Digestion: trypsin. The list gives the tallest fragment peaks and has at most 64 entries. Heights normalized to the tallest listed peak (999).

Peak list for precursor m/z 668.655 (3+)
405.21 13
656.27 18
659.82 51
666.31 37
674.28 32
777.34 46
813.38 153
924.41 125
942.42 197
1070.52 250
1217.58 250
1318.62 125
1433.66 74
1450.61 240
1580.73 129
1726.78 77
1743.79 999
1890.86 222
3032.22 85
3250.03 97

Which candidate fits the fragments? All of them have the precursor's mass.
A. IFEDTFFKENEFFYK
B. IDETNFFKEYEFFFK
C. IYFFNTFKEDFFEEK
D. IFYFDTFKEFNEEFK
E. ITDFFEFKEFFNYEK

Choose D, IFYFDTFKEFNEEFK. Tally of matched b and y ions: 2 for A, 1 for B, 3 for C, 11 for D and 1 for E.

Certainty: 0.99
Fragment annotation: y3-H2O at 405.21, y10^2 at 659.82, y5 at 666.31, y6 at 813.38, y7-H2O at 924.41, y7 at 942.42, y8 at 1070.52, y9 at 1217.58, y10 at 1318.62, y11 at 1433.66, y12 at 1580.73, y13 at 1743.79, y14 at 1890.86